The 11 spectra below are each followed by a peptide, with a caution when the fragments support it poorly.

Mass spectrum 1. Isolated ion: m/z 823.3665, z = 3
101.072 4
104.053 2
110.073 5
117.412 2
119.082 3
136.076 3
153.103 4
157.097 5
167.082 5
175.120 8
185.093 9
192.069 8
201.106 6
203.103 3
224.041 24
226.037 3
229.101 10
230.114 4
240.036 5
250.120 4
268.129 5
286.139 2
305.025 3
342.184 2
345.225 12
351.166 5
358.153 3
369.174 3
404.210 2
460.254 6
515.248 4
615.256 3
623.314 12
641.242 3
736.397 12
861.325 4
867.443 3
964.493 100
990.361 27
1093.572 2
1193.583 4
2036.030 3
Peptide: YGHNE[Methyl]MDEPSTTQPMLYDAVR
How sure: probable
Elemental formula: C105H158N28O37S2
Monoisotopic mass: 2467.0784 Da
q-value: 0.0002
Labelled peaks: 101.072 = immonium Q | 104.053 = immonium M | 110.073 = immonium H | 136.076 = immonium Y | 157.097 = int PS-CO | 167.082 = int PS-H2O | 175.120 = y1 | 185.093 = int PS | 201.106 = int PM-CO | 203.103 = int TT | 229.101 = int PM | 230.114 = int TQ | 268.129 = int PST-H2O | 286.139 = int PST | 342.184 = int PML | 345.225 = y3 | 358.153 = b3 | 460.254 = y4 | 515.248 = int PSTTQ | 615.256 = b5 | 623.314 = y5 | 736.397 = y6 | 861.325 = b7 | 867.443 = y7 | 964.493 = y8 | 990.361 = b8 | 1193.583 = y10

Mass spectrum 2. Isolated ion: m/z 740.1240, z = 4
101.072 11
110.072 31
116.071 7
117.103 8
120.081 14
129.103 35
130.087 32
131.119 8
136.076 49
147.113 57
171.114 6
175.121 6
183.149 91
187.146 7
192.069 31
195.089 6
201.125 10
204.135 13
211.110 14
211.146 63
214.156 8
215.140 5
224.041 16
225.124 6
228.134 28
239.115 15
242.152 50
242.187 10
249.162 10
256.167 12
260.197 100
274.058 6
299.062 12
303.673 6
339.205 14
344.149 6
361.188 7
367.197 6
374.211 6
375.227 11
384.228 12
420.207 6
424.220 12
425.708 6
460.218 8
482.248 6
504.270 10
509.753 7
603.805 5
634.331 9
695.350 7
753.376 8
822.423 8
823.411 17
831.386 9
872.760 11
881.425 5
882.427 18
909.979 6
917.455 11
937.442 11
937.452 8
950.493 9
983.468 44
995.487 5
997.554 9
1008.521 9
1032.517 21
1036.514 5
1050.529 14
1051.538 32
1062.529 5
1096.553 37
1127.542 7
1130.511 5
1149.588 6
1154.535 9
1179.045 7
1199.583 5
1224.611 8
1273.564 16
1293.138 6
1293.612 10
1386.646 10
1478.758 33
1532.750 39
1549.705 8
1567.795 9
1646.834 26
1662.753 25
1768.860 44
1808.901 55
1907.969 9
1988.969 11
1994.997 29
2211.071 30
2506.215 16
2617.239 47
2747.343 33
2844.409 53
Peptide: no reliable match

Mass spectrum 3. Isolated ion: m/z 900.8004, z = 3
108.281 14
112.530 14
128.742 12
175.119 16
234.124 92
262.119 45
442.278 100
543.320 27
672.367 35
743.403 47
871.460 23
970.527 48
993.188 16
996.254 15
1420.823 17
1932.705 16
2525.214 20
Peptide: unknown

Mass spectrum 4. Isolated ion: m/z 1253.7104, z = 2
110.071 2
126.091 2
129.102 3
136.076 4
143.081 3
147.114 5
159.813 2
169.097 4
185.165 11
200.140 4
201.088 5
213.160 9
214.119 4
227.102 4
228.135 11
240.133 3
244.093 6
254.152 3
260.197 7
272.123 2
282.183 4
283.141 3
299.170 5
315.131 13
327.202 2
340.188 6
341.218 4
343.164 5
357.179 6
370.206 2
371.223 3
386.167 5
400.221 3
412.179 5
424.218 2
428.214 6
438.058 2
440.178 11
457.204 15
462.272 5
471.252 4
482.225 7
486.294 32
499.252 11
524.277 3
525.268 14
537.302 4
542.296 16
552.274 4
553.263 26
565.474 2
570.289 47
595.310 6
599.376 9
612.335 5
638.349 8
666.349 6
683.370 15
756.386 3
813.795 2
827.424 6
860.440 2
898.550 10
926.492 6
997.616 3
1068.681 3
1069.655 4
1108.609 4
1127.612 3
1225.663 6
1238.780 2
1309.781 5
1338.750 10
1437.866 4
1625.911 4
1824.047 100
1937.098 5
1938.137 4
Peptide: AAAENIIPTSTGAAK[Acetyl]AVSLVLPELK
How sure: probable
Elemental formula: C112H192N28O36
Monoisotopic mass: 2505.4054 Da
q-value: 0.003
Labelled peaks: 126.091 = immonium K(ac)-NH3 | 129.102 = y1-H2O | 143.081 = b2 | 147.114 = y1 | 185.165 = int LV-CO | 200.140 = int NI-CO | 201.088 = int AE | 213.160 = int LV | 214.119 = b3 | 227.102 = int PE | 228.135 = int NI | 244.093 = int EN | 260.197 = y2 | 272.123 = int AAE | 315.131 = int AEN | 340.188 = int LPE | 341.218 = int NII | 343.164 = b4 | 357.179 = int ENI | 370.206 = int GAAK[Acetyl] | 371.223 = y3-H2O | 386.167 = int AAEN | 428.214 = int AENI | 440.178 = b5-NH3 | 457.204 = b5 | 486.294 = y4 | 542.296 = a6 | 552.274 = b6-H2O | 553.263 = b6-NH3 | 570.289 = b6 | 599.376 = y5 | 666.349 = b7-NH3 | 683.370 = b7 | 898.550 = y8 | 997.616 = y9 | 1068.681 = y10 | 1238.780 = y11 | 1437.866 = y14 | 1824.047 = y18 | 1937.098 = y19

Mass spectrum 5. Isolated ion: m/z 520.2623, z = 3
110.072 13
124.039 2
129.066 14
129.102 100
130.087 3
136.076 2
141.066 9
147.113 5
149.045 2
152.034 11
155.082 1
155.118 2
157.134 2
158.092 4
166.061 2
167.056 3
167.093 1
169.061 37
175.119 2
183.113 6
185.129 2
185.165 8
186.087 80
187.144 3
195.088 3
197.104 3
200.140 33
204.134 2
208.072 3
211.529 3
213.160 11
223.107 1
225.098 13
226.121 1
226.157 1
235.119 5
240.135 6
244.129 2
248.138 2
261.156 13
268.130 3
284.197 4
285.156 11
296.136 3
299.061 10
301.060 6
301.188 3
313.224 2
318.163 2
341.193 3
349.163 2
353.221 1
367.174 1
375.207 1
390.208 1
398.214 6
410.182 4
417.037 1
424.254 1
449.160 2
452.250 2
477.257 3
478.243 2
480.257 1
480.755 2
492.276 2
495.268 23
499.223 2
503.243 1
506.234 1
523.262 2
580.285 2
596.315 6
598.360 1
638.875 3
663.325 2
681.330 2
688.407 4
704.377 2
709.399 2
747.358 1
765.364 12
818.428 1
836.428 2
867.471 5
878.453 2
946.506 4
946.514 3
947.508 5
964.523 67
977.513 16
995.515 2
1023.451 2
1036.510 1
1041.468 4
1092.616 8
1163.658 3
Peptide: SHANIGTIGH[Oxidation]VDHGK
How sure: unlikely
Labelled peaks: 110.072 = immonium H | 129.102 = y1-H2O | 130.087 = y1-NH3 | 147.113 = y1 | 197.104 = a2 | 204.134 = y2 | 225.098 = b2 | 296.136 = b3 | 341.193 = y3 | 410.182 = b4 | 495.268 = a5 | 506.234 = b5-NH3 | 523.262 = b5 | 580.285 = b6 | 663.325 = b7-H2O | 681.330 = b7 | 747.358 = y7-H2O | 765.364 = y7 | 878.453 = y8 | 1036.510 = y10

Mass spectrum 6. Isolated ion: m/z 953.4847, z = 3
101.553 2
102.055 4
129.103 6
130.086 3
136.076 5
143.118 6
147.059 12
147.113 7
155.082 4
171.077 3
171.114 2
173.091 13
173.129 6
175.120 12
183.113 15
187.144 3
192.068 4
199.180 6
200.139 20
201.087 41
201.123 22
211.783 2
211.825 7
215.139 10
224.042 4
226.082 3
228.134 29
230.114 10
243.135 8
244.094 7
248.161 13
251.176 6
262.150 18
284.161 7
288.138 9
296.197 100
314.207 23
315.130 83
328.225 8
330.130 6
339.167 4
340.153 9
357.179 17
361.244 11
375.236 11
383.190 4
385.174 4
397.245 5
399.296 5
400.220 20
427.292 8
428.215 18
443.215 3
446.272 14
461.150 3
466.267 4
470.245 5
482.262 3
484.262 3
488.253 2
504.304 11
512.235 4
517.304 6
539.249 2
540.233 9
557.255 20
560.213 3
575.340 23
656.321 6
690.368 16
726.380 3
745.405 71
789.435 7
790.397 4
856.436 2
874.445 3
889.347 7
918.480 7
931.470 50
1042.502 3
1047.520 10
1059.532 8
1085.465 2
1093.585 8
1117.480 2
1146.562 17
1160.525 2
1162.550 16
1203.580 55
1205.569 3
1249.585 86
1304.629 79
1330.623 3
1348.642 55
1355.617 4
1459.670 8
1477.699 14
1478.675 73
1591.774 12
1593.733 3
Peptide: NLTLEAIAKAENLEVSDEEVEAELTK
How sure: probable
Elemental formula: C122H204N30O48
Monoisotopic mass: 2857.4444 Da
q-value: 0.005
Termini: one end was not made by the enzyme
Labelled peaks: 102.055 = immonium E | 129.103 = y1-H2O | 130.086 = y1-NH3 | 147.113 = y1 | 200.139 = a2 | 228.134 = b2 | 248.161 = y2 | 315.130 = int AEN | 328.225 = int LTL | 330.130 = int EAE | 339.167 = int ENL-H2O | 357.179 = int ENL | 361.244 = y3 | 400.220 = int AKAE | 428.215 = int AENL | 443.215 = int EAEL | 461.150 = int SDEE | 504.304 = b10-H2O²⁺ | 690.368 = y6 | 789.435 = y7 | 918.480 = y8 | 1047.520 = y9 | 1162.550 = y10 | 1249.585 = y11 | 1348.642 = y12 | 1459.670 = y13-H2O | 1477.699 = y13

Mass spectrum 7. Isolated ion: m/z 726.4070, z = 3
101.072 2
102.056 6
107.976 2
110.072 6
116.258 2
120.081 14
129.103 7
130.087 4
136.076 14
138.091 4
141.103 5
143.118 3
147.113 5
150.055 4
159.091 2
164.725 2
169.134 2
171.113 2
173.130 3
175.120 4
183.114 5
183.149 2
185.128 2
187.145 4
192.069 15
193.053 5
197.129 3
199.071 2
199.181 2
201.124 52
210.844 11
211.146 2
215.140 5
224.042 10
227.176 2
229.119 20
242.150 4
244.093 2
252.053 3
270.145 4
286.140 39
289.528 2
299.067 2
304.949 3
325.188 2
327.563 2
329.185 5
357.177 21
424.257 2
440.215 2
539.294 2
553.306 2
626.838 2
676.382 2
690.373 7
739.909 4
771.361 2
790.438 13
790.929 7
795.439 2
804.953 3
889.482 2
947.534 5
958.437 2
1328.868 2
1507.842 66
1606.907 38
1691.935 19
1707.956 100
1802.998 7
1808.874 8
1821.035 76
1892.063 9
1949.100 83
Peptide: DLGALTVGVVTRPFTFE[Methyl]GRK
How sure: unlikely
Alternative assignments: DLGALTVGVVTR[Methyl]PFTFEGRK (unlikely); DLGALTVGVVTRPFTFEGR[Methyl]K (unlikely)
These differ only in where the modification sits.
Labelled peaks, assuming the first: 120.081 = immonium F | 129.103 = y1-H2O | 130.087 = y1-NH3 | 143.118 = int LG-CO | 147.113 = y1 | 171.113 = int LG | 185.128 = int AL | 187.145 = int LT-CO | 197.129 = int LT-H2O | 201.124 = a2 | 215.140 = int LT | 229.119 = b2 | 242.150 = int LGA | 286.140 = b3 | 329.185 = a4 | 357.177 = b4 | 626.838 = y10²⁺ | 676.382 = y11²⁺ | 795.439 = y14-NH3²⁺ | 1507.842 = y13 | 1606.907 = y14 | 1707.956 = y15 | 1821.035 = y16 | 1892.063 = y17 | 1949.100 = y18

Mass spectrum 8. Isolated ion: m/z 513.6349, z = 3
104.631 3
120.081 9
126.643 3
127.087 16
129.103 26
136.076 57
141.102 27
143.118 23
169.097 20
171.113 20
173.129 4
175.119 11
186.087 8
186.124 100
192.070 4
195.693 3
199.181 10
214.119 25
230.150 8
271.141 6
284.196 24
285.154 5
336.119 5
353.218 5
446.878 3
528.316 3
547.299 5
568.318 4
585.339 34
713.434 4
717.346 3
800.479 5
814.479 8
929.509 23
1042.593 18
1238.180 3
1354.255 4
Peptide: NVGILLDTKGPE[Methyl]IR
How sure: probable
Elemental formula: C68H119N19O21
Monoisotopic mass: 1537.8828 Da
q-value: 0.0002
Labelled peaks: 143.118 = int GI-CO | 171.113 = int GI | 175.119 = y1 | 186.124 = a2 | 214.119 = b2 | 230.150 = int TK | 271.141 = b3 | 284.196 = int GIL | 528.316 = y4 | 585.339 = y5 | 713.434 = y6 | 814.479 = y7 | 929.509 = y8 | 1042.593 = y9

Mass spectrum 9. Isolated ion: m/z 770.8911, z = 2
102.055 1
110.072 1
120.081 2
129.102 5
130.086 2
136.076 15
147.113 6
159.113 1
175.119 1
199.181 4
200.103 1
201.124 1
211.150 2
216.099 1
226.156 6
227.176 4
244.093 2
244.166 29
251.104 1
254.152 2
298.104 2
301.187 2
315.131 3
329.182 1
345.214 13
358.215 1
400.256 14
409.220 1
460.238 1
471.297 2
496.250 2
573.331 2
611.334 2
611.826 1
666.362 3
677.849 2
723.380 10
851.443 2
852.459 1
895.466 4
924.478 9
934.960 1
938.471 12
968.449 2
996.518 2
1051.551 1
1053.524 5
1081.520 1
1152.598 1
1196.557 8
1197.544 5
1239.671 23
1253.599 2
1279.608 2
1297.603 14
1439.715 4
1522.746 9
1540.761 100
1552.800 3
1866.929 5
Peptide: GEDPNREGLLDTPK
How sure: probable
Elemental formula: C64H105N19O25
Monoisotopic mass: 1539.7529 Da
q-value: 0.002
Termini: one end was not made by the enzyme
Labelled peaks: 102.055 = immonium E | 129.102 = y1-H2O | 130.086 = y1-NH3 | 147.113 = y1 | 226.156 = y2-H2O | 244.166 = y2 | 345.214 = y3 | 460.238 = y4 | 573.331 = y5 | 611.334 = y11-H2O²⁺ | 611.826 = y11-NH3²⁺ | 677.849 = y12²⁺ | 968.449 = b9 | 1081.520 = b10 | 1196.557 = b11 | 1239.671 = y11 | 1297.603 = b12 | 1540.761 = p

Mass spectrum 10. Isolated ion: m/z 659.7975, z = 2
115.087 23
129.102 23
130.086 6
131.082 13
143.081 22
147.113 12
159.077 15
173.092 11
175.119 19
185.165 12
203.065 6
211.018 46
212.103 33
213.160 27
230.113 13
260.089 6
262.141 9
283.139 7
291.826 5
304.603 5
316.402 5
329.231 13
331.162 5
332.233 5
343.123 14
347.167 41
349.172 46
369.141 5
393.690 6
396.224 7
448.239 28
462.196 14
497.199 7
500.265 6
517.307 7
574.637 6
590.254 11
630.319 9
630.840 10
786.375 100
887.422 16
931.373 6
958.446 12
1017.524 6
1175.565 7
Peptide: SDGTATPVQN[Deamidated]GDR
How sure: confident
Elemental formula: C51H83N17O24
Monoisotopic mass: 1317.5797 Da
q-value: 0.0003
Labelled peaks: 175.119 = y1 | 203.065 = b2 | 212.103 = int GTA-H2O | 230.113 = int GTA | 260.089 = b3 | 331.162 = int GTAT | 343.123 = b4-H2O | 347.167 = y3 | 393.690 = y7²⁺ | 462.196 = y4 | 590.254 = y5 | 786.375 = y7 | 887.422 = y8 | 958.446 = y9

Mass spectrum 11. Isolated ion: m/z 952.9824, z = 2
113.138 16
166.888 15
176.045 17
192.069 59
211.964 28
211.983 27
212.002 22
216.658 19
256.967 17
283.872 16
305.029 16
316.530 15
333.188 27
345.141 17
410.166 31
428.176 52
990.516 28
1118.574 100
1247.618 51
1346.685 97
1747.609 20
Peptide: ENTTIVEGAGE[Methyl]TDKISAR
How sure: unlikely
Alternative assignments: ENTTIVEGAGETD[Methyl]KISAR (unlikely)
These differ only in where the modification sits.
Labelled peaks, assuming the first: 333.188 = y3 | 345.141 = b3 | 428.176 = b4-H2O | 990.516 = y9 | 1118.574 = y11 | 1247.618 = y12 | 1346.685 = y13

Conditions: Taxonomy: Bacillus subtilis subsp. subtilis str. 168. Protease: trypsin. The experiment used Q Exactive as its mass spectrometer.